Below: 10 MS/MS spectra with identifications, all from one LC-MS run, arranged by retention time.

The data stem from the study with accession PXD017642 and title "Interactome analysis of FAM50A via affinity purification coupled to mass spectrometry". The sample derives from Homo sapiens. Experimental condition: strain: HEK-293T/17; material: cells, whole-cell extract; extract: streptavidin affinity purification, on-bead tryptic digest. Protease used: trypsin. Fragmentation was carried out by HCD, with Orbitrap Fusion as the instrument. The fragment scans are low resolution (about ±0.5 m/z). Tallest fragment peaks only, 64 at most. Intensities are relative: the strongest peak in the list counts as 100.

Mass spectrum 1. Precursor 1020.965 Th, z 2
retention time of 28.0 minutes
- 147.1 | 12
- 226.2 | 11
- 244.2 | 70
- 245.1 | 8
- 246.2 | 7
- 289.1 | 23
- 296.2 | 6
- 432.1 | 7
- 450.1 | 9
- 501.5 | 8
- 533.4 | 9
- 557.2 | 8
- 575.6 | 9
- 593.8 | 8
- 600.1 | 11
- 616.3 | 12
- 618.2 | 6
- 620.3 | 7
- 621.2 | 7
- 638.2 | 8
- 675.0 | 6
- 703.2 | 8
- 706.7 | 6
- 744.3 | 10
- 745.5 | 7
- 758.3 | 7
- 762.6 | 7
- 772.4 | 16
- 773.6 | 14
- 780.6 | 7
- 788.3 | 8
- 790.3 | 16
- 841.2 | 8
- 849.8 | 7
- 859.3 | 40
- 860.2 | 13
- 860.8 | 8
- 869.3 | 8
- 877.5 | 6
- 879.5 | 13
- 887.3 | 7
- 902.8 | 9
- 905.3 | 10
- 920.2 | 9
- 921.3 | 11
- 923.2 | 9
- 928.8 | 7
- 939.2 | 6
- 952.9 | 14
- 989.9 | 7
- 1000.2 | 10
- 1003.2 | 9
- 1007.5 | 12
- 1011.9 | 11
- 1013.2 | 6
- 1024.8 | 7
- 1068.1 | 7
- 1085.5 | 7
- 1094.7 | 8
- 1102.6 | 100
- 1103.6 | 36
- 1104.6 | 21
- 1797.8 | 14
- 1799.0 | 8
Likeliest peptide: MSQCTSSTIPSSSQEKDPK (0.90)
Ion assignments: y10 = 1102.6, y2 = 244.2, y10 13C = 1103.6, b17 = 1797.8, y1 = 147.1, y5 = 616.3, y2-H2O = 226.2, b9-H2O = 921.3, prec-H2O^2 = 1011.9, y6 = 744.3, b4 = 450.1, b6 = 638.2, b17 13C = 1799.0, y10-NH3 = 1085.5, b6-NH3 = 621.2, b6-H2O = 620.3, b4-H2O = 432.1

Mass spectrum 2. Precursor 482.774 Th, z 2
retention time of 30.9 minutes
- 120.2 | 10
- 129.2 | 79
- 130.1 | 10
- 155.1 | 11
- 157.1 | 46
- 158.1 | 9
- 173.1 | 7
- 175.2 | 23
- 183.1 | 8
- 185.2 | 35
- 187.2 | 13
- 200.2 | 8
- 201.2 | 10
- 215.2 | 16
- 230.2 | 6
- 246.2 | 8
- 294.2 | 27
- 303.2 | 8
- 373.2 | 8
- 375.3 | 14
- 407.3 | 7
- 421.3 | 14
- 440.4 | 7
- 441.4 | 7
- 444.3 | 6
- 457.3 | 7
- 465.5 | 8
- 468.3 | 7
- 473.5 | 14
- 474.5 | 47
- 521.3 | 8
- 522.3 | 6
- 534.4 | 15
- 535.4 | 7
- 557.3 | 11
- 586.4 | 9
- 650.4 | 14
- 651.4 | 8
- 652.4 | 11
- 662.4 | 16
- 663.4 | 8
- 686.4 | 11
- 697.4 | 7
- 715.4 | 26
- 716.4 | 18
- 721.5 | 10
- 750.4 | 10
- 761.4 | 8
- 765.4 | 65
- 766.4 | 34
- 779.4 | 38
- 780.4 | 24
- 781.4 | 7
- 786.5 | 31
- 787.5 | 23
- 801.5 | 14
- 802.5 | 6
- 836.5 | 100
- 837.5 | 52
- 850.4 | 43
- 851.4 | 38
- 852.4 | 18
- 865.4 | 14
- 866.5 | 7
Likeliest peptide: KACQIFVR (0.90)
Ion assignments: y7 = 836.5, y6 = 765.4, y7 13C = 837.5, y1-H2O = 157.1, y6 13C = 766.4, y1 = 175.2, y5 = 662.4, y4 = 534.4, y3 = 421.3, imm. F = 120.2, b2-NH3 = 183.1, b3 = 303.2, y5 13C = 663.4, b2 = 200.2, y4 13C = 535.4

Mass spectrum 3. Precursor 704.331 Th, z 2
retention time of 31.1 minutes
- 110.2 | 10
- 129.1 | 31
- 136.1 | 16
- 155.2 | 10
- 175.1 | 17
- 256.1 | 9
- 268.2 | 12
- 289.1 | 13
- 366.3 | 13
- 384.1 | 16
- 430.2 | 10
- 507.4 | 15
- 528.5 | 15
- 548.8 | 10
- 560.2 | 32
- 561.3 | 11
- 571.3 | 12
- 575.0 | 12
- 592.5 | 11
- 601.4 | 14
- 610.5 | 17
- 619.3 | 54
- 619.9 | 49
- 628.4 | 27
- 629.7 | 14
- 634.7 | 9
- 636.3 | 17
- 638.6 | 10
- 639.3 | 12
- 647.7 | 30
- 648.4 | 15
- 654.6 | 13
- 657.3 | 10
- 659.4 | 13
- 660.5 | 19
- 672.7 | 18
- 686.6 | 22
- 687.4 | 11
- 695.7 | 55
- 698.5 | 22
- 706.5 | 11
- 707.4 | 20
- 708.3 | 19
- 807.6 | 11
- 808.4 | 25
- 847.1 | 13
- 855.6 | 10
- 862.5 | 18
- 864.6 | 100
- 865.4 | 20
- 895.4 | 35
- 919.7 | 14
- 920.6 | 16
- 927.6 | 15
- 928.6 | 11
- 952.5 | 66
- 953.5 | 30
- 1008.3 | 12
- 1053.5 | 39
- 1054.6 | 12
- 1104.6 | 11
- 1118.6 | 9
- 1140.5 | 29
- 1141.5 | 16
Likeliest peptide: LGPSTGSTAETQCR (0.90)
Ion assignments: y9 = 952.5, prec-H2O^2 = 695.7, y12^2 or y5-NH3 = 619.3, y10 = 1053.5, y8 = 895.4, y9 13C = 953.5, y11 = 1140.5, y7 = 808.4, y6 = 707.4, y5 = 636.3, y1 = 175.1, y11 13C = 1141.5, y4 = 507.4, y10 13C = 1054.6, b3 = 268.2

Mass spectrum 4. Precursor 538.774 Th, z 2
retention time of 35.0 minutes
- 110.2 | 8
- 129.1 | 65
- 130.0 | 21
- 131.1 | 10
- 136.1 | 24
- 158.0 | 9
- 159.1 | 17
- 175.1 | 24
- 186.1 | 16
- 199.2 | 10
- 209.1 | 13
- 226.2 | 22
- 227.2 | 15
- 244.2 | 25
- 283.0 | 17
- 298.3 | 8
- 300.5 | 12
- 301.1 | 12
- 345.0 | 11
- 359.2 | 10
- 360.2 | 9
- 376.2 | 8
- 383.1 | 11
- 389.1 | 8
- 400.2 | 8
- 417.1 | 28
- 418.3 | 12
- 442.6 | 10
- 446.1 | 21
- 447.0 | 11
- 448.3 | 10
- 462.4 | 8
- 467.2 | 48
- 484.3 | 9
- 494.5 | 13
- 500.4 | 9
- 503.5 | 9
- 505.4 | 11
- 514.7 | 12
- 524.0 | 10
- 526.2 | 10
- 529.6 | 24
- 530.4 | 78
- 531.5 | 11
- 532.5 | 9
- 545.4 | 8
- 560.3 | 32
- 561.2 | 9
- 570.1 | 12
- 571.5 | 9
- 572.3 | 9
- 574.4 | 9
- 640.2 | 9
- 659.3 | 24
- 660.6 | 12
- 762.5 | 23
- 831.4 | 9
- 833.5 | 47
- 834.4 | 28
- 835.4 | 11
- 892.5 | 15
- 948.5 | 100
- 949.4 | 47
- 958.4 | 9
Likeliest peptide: KDACELIER (0.90)
Ion assignments: y8 = 948.5, y4 = 530.4, y8 13C = 949.4, y7 = 833.5, y7 13C = 834.4, b2 = 244.2, y1 = 175.1, y5 = 659.3, y6 = 762.5, b2-H2O = 226.2, y4 13C = 531.5, b4-H2O = 400.2

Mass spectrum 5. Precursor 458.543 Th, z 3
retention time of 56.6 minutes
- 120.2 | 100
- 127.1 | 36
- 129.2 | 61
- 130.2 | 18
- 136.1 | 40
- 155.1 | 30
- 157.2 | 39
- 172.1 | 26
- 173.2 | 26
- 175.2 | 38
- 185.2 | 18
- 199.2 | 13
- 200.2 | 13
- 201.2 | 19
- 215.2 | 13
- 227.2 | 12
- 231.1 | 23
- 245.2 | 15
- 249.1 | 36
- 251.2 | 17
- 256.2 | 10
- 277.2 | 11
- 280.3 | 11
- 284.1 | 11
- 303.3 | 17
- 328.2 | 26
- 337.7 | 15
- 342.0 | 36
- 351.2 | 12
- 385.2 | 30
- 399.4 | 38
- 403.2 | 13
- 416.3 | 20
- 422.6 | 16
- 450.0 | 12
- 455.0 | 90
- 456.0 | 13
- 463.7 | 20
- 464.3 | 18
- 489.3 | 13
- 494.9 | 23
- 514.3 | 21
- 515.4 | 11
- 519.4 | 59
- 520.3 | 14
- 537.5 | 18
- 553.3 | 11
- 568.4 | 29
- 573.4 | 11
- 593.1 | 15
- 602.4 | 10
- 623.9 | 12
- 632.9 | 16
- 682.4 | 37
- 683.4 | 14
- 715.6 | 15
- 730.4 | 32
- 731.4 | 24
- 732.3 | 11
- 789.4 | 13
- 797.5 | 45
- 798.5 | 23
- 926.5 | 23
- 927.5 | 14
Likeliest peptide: GNEFEDYCLKR (0.90)
Ion assignments: imm. F = 120.2, y4 = 519.4, y6 = 797.5, imm. Y = 136.1, y1-H2O = 157.2, y1 = 175.2, y6^2 = 399.4, y5 = 682.4, y5^2 = 342.0, b2-NH3 = 155.1, b2 = 172.1, y7 = 926.5, y6 13C = 798.5, y3 = 416.3, y7^2 = 463.7, y8^2 = 537.5, y2 = 303.3, b6-H2O^2 = 337.7, y4 13C = 520.3, y5 13C = 683.4, y7 13C = 927.5, b3-NH3 = 284.1, b5-H2O^2 = 280.3

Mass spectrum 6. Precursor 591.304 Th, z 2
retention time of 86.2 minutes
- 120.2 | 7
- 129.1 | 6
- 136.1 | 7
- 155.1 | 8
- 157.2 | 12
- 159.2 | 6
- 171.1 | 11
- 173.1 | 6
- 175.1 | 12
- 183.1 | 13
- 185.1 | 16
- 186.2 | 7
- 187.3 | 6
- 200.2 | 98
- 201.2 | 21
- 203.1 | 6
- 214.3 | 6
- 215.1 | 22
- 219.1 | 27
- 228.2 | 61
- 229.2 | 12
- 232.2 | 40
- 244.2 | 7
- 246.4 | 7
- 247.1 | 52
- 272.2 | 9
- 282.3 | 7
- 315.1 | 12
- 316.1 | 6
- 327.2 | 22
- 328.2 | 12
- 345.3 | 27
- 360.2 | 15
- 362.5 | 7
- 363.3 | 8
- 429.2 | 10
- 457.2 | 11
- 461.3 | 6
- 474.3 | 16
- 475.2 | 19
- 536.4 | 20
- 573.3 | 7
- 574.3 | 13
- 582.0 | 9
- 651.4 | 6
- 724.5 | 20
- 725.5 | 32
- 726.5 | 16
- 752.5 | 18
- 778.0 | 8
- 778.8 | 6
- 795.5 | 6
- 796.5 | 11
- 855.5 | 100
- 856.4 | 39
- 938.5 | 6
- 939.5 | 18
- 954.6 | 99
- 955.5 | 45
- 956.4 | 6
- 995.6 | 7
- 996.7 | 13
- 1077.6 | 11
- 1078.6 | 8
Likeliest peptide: NLVCTDLFTR (0.90)
Ion assignments: y7 = 855.5, y8 = 954.6, a2 = 200.2, b2 = 228.2, y8 13C = 955.5, y7 13C = 856.4, b3 = 327.2, y4 = 536.4, y6 = 752.5, y1 = 175.1, y1-H2O = 157.2, imm. F = 120.2, y5 = 651.4

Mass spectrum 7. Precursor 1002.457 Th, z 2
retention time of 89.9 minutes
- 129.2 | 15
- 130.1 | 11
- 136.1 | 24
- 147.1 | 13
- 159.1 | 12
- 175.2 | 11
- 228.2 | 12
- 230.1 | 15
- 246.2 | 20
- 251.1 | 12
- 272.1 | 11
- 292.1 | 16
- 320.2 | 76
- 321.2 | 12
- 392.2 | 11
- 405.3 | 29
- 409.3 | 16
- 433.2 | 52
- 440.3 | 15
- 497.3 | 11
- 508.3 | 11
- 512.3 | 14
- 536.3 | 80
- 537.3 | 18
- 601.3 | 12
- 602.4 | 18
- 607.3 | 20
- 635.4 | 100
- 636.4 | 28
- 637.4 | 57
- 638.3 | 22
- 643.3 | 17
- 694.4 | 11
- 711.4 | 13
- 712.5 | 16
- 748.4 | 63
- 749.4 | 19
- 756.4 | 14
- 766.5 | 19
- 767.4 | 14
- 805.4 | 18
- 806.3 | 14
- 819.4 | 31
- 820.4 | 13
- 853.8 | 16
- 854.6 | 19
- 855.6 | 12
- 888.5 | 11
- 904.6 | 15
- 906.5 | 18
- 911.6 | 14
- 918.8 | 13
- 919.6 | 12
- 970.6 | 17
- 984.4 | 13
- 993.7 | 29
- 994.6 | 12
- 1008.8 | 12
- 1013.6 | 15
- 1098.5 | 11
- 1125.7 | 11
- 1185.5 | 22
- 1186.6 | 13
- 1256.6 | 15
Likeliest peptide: [-17.0265]-QAHLCVLASNCDEPMYVK (0.90)
Ion assignments: b6 = 635.4, b5 = 536.3, b3 = 320.2, b7 = 748.4, y5 = 637.4, b4 = 433.2, b8 = 819.4, prec-H2O^2 = 993.7, a4 = 405.3, b6 13C = 636.4, imm. Y = 136.1, y5 13C = 638.3, y10 = 1185.5, a6 = 607.3, y2 = 246.2, y6 = 766.5, b9 = 906.5, b5 13C = 537.3, a3 = 292.1, y3 = 409.3, y1-H2O = 129.2, y11 = 1256.6, y16^2 = 911.6, y1 = 147.1, y10 13C = 1186.6, y8 = 984.4, b8 13C = 820.4, y2-H2O = 228.2, a5 = 508.3, y9 = 1098.5, b9-H2O = 888.5

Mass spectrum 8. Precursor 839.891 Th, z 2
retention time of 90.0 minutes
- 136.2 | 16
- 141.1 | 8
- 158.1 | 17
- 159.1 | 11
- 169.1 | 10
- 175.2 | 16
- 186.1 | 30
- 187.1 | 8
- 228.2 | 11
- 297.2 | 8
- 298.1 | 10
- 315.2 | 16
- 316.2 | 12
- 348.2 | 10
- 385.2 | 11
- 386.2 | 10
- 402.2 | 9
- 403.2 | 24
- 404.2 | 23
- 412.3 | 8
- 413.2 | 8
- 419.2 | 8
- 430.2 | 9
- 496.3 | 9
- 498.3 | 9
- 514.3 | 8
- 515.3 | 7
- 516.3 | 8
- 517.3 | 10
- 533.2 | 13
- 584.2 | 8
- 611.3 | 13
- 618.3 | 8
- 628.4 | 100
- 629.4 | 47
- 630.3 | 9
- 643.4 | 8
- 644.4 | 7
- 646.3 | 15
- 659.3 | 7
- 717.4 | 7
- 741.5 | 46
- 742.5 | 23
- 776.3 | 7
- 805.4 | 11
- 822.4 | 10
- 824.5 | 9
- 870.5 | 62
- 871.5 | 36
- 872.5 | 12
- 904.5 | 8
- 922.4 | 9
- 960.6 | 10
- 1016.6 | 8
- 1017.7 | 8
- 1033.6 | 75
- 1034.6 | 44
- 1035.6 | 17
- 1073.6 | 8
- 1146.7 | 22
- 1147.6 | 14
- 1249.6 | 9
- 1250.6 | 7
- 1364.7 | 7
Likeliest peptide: NAEDCLYELPENIR (0.90)
Ion assignments: y5 = 628.4, y8 = 1033.6, y7 = 870.5, y5 13C = 629.4, y6 = 741.5, y8 13C = 1034.6, y7 13C = 871.5, b2 = 186.1, y6 13C = 742.5, y9 = 1146.7, a2 or y1-NH3 = 158.1, imm. Y = 136.2, b3 = 315.2, y1 = 175.2, b6 = 646.3, y9 13C = 1147.6, b5 = 533.2, y5-NH3 = 611.3, y3-NH3 = 385.2, b3-NH3 = 298.1, b2-NH3 = 169.1, y8^2 = 517.3, b4 = 430.2, y10 = 1249.6, y3 = 402.2, b4-NH3 = 413.2, b5-NH3 = 516.3, a6 = 618.3, y4-NH3 = 514.3, b4-H2O = 412.3, b3-H2O = 297.2, y8-NH3 = 1016.6, y11 = 1364.7, y10 13C = 1250.6

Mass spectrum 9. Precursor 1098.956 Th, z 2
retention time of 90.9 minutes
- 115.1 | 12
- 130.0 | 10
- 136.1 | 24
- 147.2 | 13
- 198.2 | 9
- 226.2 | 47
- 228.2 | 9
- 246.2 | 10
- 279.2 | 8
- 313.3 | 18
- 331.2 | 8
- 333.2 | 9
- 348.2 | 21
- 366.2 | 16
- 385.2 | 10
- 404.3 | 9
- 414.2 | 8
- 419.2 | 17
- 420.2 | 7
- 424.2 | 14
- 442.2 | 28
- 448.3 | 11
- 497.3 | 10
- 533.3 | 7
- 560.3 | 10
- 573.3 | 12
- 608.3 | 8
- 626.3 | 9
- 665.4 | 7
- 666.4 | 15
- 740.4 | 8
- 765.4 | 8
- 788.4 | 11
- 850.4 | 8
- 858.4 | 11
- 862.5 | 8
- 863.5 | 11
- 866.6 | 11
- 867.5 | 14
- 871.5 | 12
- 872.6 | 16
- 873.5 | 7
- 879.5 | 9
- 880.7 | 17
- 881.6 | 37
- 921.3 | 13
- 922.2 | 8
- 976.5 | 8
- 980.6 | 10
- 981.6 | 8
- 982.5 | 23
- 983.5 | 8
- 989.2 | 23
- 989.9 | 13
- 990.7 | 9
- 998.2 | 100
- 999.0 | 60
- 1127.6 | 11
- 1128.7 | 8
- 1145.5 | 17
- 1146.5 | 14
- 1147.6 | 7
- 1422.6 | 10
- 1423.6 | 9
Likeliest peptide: TTPQSEMGGYYCNVCDCVVK (0.90)
Ion assignments: y18^2 = 998.2, imm. Y = 136.1, y9 = 982.5, y10 = 1145.5, b9-NH3 = 872.6, y6 = 666.4, y10 13C = 1146.5, y1 = 147.2, y10^2 = 573.3, b9-H2O = 871.5, y4 = 448.3, y13 = 1422.6, y2 = 246.2, b5-H2O = 497.3, y2-H2O = 228.2, y13 13C = 1423.6, y8 = 879.5, b6-H2O = 626.3, y9 13C = 983.5, y8-NH3 = 862.5, y7 = 765.4, b9-NH3 13C = 873.5

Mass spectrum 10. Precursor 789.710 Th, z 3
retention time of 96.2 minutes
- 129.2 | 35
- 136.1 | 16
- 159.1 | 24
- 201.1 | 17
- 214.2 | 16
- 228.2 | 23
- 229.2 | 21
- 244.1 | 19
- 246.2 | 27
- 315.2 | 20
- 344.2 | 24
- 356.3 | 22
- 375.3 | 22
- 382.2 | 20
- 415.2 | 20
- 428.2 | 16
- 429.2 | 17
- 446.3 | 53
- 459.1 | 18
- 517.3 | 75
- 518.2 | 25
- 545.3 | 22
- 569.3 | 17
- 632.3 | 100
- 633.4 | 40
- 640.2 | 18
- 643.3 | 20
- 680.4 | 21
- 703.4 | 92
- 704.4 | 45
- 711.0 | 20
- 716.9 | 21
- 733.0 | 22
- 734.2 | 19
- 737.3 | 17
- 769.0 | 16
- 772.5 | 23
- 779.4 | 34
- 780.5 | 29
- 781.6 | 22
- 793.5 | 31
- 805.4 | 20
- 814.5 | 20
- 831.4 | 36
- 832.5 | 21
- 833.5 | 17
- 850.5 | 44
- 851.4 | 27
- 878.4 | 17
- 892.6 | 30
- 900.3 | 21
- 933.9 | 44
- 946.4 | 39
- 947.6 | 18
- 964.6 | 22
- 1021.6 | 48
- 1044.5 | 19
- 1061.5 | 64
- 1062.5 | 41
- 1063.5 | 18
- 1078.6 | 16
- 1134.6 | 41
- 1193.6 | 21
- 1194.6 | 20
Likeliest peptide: KISCLSFALDDLDDQADAAEAR (0.90)
Ion assignments: y6 or b6 = 632.3, y7 = 703.4, y5 = 517.3, y10 = 1061.5, y4 = 446.3, y7 13C = 704.4, b8 = 850.5, y10 13C = 1062.5, y9 = 946.4, y8 = 831.4, b7 = 779.4, b8 13C = 851.4, y2 = 246.2, y5 13C = 518.2, y2-H2O = 228.2, y3 = 375.3, b5 = 545.3, b11 = 1193.6, b4-NH3 = 415.2, b11 13C = 1194.6, y10-NH3 = 1044.5, y9 13C = 947.6, y4-NH3 = 429.2, y4-H2O = 428.2, b10 = 1078.6, b14^2 = 769.0, a2 = 214.2